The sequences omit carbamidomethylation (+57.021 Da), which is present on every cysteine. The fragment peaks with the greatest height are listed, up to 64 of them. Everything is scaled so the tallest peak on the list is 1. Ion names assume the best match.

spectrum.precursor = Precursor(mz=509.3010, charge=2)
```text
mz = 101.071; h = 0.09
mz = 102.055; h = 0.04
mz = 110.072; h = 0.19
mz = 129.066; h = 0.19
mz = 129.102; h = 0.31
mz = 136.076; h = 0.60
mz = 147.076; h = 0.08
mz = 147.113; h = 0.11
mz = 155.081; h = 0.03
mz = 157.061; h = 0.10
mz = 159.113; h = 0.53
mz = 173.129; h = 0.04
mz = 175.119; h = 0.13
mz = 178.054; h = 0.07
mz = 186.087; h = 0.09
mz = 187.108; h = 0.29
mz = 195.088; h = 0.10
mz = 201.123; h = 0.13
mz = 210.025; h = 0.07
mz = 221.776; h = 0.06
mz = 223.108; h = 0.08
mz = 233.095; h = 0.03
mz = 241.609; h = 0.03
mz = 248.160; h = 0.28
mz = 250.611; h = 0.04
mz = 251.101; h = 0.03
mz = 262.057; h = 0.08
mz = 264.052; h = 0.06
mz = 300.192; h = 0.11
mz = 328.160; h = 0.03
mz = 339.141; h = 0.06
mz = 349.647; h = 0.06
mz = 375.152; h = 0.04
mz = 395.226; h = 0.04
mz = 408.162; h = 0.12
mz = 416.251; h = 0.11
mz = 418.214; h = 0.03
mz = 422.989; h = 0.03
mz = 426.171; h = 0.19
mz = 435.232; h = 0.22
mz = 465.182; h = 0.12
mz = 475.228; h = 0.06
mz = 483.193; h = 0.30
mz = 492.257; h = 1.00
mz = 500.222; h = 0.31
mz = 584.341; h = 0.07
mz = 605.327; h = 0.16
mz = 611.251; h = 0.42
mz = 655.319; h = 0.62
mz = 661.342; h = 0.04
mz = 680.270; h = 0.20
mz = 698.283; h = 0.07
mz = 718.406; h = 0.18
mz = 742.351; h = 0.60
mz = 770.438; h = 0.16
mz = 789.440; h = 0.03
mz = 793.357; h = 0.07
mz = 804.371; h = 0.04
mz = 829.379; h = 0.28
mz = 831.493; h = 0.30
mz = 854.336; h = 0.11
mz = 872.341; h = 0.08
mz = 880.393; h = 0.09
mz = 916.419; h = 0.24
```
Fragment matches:
129.10	y1-H2O
147.11	y1
159.11	a2
187.11	b2
248.16	y2
300.19	b3
416.25	y7²⁺
605.33	y5
718.41	y6
770.44	b7
831.49	y7
Possible sequences:
1) SVLINKDTK (almost certain, 98%)
Calculated monoisotopic mass: 1016.5866 Da
Error: +0.8 ppm
Intensity explained: 24%
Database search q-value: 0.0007
Residues whose order the peaks leave open: S1-V2, N5-D7

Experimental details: The protein sample was treated with trypsin for digestion. Note that the instrument was Orbitrap Fusion. Fragment m/z values are singly charged equivalents where a charge could be assigned, and as recorded otherwise.